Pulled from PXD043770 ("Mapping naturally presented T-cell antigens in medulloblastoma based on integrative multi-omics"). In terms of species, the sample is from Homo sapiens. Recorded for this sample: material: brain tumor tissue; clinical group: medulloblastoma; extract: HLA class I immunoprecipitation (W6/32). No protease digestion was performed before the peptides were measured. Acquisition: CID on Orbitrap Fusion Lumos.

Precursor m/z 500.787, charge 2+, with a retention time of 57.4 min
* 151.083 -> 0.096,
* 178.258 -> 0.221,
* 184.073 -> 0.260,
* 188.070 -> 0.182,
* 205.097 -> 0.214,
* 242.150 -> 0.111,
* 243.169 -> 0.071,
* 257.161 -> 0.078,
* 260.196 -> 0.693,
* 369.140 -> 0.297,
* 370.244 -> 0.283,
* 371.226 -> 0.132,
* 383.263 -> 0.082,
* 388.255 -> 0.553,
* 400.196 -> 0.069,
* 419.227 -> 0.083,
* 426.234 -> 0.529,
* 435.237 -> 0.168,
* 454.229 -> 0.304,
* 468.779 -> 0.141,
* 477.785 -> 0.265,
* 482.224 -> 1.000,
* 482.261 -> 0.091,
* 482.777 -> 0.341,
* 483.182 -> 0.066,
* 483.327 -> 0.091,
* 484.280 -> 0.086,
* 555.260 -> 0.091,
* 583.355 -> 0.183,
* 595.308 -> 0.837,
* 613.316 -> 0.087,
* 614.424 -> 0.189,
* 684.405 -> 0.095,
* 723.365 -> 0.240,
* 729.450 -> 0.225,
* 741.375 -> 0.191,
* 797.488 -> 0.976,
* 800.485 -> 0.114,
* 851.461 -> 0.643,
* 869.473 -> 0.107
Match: EAADIIQKL - confident, 99%
Modifications: none | Elemental formula: C44H77N11O15 | Intensity explained: 63% | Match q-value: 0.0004 | Protein: Exocyst complex component 5 (EXOC5, O00471) | Location: 158-166 | Protein's organism: Homo sapiens
Matched peaks: internal-IQ = 242.15, y2-NH3 = 243.17, internal-QK = 257.16, y2 = 260.20, b4-H2O = 369.14, y3-H2O = 370.24, y3-NH3 = 371.23, y3 = 388.26, b8-H2O 2+ = 426.23, b8 2+ = 435.24, b5-H2O = 482.22, y4-H2O = 483.33, b6-H2O = 595.31, b6 = 613.32, y5 = 614.42, b7-H2O = 723.37, y6 = 729.45, b7 = 741.38, y7 = 800.49, b8-H2O = 851.46, b8 = 869.47